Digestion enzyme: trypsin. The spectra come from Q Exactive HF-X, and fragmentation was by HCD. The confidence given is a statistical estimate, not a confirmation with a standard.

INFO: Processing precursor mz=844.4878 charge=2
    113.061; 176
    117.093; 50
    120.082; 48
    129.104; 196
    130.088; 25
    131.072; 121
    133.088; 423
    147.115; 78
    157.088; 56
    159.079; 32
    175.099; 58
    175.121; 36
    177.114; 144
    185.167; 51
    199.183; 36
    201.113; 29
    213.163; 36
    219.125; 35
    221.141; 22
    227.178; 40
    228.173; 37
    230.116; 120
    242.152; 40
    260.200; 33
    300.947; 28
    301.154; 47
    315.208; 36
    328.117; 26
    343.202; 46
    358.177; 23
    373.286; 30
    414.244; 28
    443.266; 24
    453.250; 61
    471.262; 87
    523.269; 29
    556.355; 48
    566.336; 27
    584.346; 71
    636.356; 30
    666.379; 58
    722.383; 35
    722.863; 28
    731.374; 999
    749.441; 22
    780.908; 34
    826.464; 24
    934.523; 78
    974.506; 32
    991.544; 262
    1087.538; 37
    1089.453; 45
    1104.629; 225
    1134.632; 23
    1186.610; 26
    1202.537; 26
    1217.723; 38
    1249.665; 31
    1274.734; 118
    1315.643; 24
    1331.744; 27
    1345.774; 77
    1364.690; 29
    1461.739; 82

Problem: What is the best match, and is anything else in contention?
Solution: {"TGAIAGIIGGGAILYGQR": "very strong, 99%"}

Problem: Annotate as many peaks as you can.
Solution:
b2: 159.079
y1: 175.121
b3: 230.116
int. GAI: 242.152
a4: 315.208
b4: 343.202
b5: 414.244
a6: 443.266
b6-18: 453.250
b6: 471.262
y4: 523.269
a7: 556.355
b7-18: 566.336
b7: 584.346
y5: 636.356
y6: 749.441
y9: 934.523
y10: 991.544
y11: 1104.629
y12: 1217.723
y13: 1274.734
y14: 1345.774

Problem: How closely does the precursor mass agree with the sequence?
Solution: By calculation the m/z is 844.4781, which means an error of +11.5 ppm.

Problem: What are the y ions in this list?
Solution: y1, y4, y5, y6, y9, y10, y11, y12, y13 and y14.

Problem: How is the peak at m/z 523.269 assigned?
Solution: m/z: 523.269 | Ion: y4 | Description: the last 4 residues (YGQR), charge 1+

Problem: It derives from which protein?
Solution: Trypsin-like peptidase domain-containing protein (KII88_08475, A0AB35G195, Leuconostoc gelidum), residues 12 to 29; number of other genes with the same peptide: 1.